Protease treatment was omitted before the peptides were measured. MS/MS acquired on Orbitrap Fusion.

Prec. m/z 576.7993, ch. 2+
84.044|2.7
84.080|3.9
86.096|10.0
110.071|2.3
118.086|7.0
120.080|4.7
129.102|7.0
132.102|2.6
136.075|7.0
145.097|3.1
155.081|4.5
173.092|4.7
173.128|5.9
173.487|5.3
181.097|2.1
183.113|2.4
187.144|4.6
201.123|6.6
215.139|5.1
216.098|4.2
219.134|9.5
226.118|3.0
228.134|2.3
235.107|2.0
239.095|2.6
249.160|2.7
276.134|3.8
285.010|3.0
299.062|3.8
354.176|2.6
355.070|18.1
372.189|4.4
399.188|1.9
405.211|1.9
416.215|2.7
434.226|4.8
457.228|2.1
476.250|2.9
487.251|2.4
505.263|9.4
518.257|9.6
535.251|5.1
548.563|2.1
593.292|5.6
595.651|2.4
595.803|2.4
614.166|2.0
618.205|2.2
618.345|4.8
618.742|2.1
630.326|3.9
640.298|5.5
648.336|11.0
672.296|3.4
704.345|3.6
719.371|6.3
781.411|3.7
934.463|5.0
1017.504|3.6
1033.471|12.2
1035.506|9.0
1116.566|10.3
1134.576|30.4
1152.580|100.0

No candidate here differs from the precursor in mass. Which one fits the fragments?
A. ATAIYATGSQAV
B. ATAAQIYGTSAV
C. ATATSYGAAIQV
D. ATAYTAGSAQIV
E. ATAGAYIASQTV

The answer is E, ATAGAYIASQTV. The matched b and y ions number 3 for A, 5 for B, 3 for C, 3 for D and 13 for E.

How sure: high
Peak assignments: y1 118.086, y2 219.134, y4 434.226, y5 505.263, y6 618.345, y7 781.411, b2 173.092, b5 372.189, b6 535.251, b7 648.336, b8 719.371, b10 934.463, b11 1035.506, y2-H2O 201.123, y4-H2O 416.215, y5-H2O 487.251, b2-H2O 155.081, b3-H2O 226.118, b5-H2O 354.176, b7-H2O 630.326, b11-H2O 1017.504, a2 145.097, int GAYI 405.211, imm(Q-NH3) 84.044, imm(L/I) 86.096, imm(Y) 136.075